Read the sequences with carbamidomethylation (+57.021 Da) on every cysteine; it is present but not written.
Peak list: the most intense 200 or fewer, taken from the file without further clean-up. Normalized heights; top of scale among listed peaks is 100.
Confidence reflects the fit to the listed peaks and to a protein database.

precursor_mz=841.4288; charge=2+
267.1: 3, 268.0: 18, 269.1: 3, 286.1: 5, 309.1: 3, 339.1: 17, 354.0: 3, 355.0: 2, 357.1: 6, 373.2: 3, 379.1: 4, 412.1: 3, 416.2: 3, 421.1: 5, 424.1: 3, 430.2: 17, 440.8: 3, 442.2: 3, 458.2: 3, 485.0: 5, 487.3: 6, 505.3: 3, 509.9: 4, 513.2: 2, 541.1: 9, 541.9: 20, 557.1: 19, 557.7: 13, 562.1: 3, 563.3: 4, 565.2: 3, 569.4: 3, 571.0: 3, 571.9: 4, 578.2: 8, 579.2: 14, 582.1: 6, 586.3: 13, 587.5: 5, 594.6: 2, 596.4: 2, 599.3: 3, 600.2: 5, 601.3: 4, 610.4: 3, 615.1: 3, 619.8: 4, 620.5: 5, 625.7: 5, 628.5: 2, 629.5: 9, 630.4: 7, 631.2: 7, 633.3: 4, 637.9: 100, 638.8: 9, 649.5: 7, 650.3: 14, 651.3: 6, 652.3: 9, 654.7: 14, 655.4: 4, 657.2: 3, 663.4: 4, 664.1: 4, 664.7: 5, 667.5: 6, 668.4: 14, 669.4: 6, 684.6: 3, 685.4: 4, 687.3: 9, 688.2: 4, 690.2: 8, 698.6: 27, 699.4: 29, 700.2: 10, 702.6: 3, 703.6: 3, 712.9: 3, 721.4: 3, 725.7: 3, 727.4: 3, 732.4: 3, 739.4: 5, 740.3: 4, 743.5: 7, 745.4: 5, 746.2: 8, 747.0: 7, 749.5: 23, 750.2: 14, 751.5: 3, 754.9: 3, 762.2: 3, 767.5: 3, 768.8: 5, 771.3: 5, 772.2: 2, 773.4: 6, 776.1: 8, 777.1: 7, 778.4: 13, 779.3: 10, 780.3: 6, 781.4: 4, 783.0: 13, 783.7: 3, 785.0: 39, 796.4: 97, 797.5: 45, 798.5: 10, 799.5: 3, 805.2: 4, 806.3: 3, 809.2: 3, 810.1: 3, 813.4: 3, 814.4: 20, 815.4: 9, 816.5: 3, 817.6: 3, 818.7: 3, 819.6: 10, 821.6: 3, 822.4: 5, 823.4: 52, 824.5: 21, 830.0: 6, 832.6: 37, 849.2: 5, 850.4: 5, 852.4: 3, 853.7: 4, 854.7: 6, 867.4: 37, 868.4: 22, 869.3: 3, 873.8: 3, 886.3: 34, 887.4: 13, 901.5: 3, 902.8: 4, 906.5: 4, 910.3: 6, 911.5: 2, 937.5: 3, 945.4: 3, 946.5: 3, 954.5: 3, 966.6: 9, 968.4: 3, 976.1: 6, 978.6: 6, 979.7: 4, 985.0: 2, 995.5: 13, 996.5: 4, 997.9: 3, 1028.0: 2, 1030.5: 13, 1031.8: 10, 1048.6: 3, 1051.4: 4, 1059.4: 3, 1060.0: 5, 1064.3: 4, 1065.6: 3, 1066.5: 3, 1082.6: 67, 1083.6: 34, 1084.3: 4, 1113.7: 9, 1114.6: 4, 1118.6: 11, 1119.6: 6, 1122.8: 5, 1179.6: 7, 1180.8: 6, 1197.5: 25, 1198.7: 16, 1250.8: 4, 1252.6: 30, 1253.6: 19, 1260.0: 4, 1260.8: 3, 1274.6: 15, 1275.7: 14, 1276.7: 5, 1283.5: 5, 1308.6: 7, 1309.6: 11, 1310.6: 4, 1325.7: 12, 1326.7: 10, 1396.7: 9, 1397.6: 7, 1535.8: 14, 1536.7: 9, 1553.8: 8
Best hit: (ac)-AATAQDSQAPLRGPEK [confident, 99%]
Modified residues: acetylation on the N-terminus
Monoisotopic mass: 1680.8431 Da
Precursor error: -0.0 ppm
Explained intensity: 43%
Cleavages seen: 14 of 15
Protein: Coatomer subunit gamma (CHLRE_06g310750v5, A0A2K3DRN1)
Protein positions: 2-17
Taxon: Chlamydomonas reinhardtii
Order not fixed by the main ion series: P14-E15
Marked peaks: 373.2 = y3; 430.2 = y4; 586.3 = y5; 699.4 = y6; 796.4 = y7; 867.4 = y8; 995.5 = y9; 1082.6 = y10; 541.9 = y10²⁺; 1197.5 = y11; 1325.7 = y12; 1396.7 = y13; 749.5 = y14²⁺; 785.0 = y15²⁺; 286.1 = b3; 357.1 = b4; 600.2 = b6; 687.3 = b7; 886.3 = b9; 1252.6 = b12; 1309.6 = b13; 1535.8 = b15; 412.1 = y4-H2O; 778.4 = y7-H2O; 1308.6 = y12-NH3; 268.0 = b3-H2O; 339.1 = b4-H2O; 832.6 = prec-H2O²⁺; 688.2 = b7 M+1; 700.2 = y6 M+1; 797.5 = y7 M+1; 887.4 = b9 M+1; 996.5 = y9 M+1; 1083.6 = y10 M+1; 1198.7 = y11 M+1; 1253.6 = b12 M+1; 1310.6 = b13 M+1; 1326.7 = y12 M+1; 1397.6 = y13 M+1; 1536.7 = b15 M+1

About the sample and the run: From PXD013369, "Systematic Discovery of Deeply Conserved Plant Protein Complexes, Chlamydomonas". The origin of the sample is Chlamydomonas reinhardtii. Conditions of this sample: run type: fraction series; strain: UTEX 2337 (cell wall-less); material: whole cells; extract: nuclear extract (CelLytic PN kit); method: size exclusion fractionation (BioSep-SEC-s4000), Orbitrap Fusion; fraction: 14. The protease used was trypsin. Fragment m/z values are accurate only to about 0.5.